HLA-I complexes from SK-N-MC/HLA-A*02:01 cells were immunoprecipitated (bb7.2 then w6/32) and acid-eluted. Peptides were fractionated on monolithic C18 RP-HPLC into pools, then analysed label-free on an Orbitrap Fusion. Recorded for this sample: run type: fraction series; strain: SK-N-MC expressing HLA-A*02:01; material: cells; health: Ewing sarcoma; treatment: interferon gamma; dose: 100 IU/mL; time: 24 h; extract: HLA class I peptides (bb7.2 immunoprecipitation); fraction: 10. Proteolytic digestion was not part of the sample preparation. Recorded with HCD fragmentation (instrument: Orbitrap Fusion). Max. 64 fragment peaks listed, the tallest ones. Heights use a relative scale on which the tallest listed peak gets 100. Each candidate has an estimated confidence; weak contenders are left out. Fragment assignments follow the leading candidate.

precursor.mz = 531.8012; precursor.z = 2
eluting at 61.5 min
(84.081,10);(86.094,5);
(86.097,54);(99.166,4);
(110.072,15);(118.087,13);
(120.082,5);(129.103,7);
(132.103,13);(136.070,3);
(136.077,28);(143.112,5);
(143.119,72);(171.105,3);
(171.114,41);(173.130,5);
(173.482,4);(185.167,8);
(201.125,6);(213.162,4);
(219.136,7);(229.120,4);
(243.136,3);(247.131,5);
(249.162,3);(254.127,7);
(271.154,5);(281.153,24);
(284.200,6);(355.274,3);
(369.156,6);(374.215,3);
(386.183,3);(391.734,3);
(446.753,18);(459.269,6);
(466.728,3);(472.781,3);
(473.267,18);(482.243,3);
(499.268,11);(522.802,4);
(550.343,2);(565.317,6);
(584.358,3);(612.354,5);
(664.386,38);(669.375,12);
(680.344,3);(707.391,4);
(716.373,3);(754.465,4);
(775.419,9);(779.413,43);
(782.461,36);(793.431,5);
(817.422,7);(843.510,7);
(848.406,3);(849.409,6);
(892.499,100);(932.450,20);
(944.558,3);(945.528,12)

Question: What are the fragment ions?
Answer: 86.097 L/I immonium, 118.087 y1, 136.077 Y immonium, 143.119 a2, 171.114 b2, 185.167 internal VL-CO, 201.125 internal LD-CO, 213.162 internal VL, 229.120 internal LD, 271.154 internal NR, 281.153 y2, 284.200 b3, 386.183 internal DNR, 391.734 b7(2+), 446.753 y7(2+), 473.267 b8(2+), 499.268 internal LDNR, 522.802 precursor-H2O(2+), 550.343 y4, 664.386 y5, 669.375 b6, 754.465 a7, 779.413 y6, 782.461 b7, 892.499 y7, 945.528 b8

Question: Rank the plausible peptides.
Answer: AVLDNRIYV, firm, 99%
Likely also present: KLIEECTDL [z=2] - 132.103 y1, 247.131 y2, 355.274 b3, 716.373 b6, 817.422 b7, 932.450 b8